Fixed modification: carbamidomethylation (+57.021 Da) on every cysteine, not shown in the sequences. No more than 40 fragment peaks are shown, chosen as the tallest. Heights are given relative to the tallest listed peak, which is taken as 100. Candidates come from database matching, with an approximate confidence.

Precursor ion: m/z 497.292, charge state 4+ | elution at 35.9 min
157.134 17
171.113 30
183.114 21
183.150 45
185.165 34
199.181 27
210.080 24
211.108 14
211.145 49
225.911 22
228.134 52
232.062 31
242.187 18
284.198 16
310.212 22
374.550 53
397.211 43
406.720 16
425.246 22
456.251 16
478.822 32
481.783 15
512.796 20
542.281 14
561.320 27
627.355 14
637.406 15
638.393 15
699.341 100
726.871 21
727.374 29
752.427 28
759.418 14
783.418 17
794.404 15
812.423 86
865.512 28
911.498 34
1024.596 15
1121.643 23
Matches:
#1 LNLKPALDPLVIGTHQEK [90%]
PTMs: none
Chemical formula: C90H152N24O26
Theoretical neutral mass: 1985.1310 Da
Explained intensity: 66%
Measured neutral mass: 1985.139 Da
Order not shown by the fragments: L1-N2, L3-K4, P5-A6, L7-D8, G13-K18
Fragment assignments:
699.34 → y6
812.42 → y7
406.72 → y7²⁺
911.50 → y8
456.25 → y8²⁺
1024.60 → y9
512.80 → y9²⁺
1121.64 → y10
561.32 → y10²⁺
374.55 → y10³⁺
759.42 → y14²⁺
228.13 → b2
637.41 → b6
865.51 → b8
481.78 → b9²⁺
794.40 → y7-H2O
211.11 → b2-NH3
171.11 → internal IG
183.15 → internal PL-CO
211.15 → internal PL
242.19 → internal LK
310.21 → internal PLV
397.21 → internal PALD

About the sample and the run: Enzyme used for proteolysis: trypsin. Fragmentation was carried out by HCD, with Q Exactive HF as the instrument.